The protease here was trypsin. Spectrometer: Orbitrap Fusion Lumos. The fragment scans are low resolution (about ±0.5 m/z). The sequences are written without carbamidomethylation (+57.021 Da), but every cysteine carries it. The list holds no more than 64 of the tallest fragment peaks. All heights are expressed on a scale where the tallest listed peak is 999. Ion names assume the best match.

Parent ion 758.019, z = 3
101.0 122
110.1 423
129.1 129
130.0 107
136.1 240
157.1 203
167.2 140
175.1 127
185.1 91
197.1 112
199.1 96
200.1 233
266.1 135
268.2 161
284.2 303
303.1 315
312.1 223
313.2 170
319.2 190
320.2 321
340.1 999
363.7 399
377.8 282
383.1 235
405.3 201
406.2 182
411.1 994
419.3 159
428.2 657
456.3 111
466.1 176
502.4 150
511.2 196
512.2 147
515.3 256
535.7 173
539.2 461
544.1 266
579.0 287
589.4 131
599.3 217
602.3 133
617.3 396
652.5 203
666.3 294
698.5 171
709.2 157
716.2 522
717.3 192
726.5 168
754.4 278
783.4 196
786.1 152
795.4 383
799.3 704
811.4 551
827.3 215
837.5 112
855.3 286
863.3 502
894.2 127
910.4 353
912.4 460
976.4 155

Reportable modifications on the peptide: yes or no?
Modifications to report: none.

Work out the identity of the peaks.
* 175.1 = y1+
* 319.2 = y3+
* 466.1 = y4+
* 666.3 = y6+
* 795.4 = y7+
* 910.4 = y8+
* 535.7 = y9++
* 709.2 = y12++
* 320.2 = b2+
* 754.4 = b6+
* 377.8 = b6++
* 428.2 = b7++
* 602.3 = b10++
* 157.1 = y1-H2O+
* 303.1 = b2-NH3+
* 599.3 = b5-H2O+
* 511.2 = b9-H2O++
* 617.3 = b5+ or y10++
* 110.1 = imm(H)
* 136.1 = imm(Y)

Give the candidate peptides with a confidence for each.
YRPISHTPSYCDESLFGSR [confident, 99%]

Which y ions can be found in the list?
y1, y3, y4, y6, y7, y8, y9 and y12.

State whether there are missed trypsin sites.
No.

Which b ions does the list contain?
b2, b6, b7 and b10.